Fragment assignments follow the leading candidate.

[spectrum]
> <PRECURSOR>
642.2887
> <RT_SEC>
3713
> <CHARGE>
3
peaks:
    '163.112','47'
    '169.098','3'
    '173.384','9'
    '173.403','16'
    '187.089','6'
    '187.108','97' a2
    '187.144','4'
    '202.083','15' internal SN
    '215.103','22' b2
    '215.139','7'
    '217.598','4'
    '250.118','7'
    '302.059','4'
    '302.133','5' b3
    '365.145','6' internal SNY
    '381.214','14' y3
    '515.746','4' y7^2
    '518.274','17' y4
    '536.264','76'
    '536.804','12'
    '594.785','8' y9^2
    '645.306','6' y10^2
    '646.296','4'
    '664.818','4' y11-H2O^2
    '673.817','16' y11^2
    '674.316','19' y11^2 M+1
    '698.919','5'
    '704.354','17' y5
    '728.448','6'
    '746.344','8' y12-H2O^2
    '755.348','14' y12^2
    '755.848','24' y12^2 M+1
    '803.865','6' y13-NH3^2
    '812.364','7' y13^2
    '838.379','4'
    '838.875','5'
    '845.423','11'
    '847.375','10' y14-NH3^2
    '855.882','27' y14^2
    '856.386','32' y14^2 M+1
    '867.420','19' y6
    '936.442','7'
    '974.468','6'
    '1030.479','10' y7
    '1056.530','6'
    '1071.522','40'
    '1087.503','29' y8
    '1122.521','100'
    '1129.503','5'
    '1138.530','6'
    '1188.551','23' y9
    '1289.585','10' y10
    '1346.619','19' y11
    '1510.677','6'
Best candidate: DVSNYGTTGYYWHYAK (99%)
Elemental formula: C90H117N21O27 | Calculated monoisotopic mass: 1923.8428 Da | Backbone bonds with an ion: 12 of 15 | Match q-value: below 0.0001 | Precursor neutral mass: 1923.844 Da | Order not fixed by the main ion series: D1-V2, Y14-K16

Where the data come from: organism=Ferrimicrobium acidiphilum DSM 19497. Experimental condition: run type: fraction series; strain: DSM 19497; material: cells; fraction: basic reverse phase fraction 01. Cleaved with trypsin. Acquired on Orbitrap Fusion with HCD.